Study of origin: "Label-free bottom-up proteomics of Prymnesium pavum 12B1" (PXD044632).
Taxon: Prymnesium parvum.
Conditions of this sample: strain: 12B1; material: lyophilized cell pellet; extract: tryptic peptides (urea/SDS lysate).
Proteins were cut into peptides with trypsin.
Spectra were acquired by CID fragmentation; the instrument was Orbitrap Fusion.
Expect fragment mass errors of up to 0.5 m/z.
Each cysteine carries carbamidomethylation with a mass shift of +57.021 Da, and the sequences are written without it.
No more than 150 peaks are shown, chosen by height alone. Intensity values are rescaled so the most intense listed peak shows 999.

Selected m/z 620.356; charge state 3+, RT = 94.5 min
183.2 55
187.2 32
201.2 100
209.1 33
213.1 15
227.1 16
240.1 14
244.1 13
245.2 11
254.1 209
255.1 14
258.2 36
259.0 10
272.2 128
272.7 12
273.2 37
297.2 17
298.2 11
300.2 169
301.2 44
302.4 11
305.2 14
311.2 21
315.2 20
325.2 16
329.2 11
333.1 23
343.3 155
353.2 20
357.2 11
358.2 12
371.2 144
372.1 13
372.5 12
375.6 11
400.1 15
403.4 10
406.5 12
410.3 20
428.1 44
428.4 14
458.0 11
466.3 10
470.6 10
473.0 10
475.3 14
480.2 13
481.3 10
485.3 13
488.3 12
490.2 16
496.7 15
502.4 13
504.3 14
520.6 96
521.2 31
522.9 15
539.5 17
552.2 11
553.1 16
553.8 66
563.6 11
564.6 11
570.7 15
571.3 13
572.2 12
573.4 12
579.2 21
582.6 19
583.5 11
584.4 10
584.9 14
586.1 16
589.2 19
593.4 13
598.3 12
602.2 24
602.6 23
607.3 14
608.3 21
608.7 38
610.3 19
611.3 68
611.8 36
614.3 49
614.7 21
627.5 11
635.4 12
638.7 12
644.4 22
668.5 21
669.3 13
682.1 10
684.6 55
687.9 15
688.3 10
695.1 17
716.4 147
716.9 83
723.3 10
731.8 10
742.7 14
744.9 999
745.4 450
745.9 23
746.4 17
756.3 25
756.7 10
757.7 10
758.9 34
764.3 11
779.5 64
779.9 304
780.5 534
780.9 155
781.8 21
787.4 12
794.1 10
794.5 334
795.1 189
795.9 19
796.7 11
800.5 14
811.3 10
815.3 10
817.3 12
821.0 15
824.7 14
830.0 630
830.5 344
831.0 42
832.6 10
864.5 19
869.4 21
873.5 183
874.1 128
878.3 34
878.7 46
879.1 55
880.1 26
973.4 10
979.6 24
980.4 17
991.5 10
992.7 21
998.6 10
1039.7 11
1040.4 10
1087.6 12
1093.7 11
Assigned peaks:
m/z 684.6: y6+
m/z 644.4: y11++
m/z 716.4: y13++ +GS
m/z 744.9: y14++ +G
m/z 794.5: y15++ +V
m/z 830.0: y16++ +A
m/z 873.5: y17++ +S
m/z 201.2: b2+ +LS
m/z 272.2: b3+ +A
m/z 371.2: b4+ +V
m/z 258.2: y2-NH3+
m/z 780.5: y7-NH3+
m/z 183.2: b2-H2O+
m/z 254.1: b3-H2O+
m/z 353.2: b4-H2O+
m/z 410.3: b5-H2O+
m/z 372.1: b4+ M+1
Suggested sequence: LSAVGGSFLETLPAQLKK, 0.99
Modifications: none | Chemical formula: C85H143N21O25 | Bonds covered: 7 of 17 | From protein: O-methyltransferase C-terminal domain-containing protein (AB1Y20_009594, A0AB34K5E3) | Taxon: Prymnesium parvum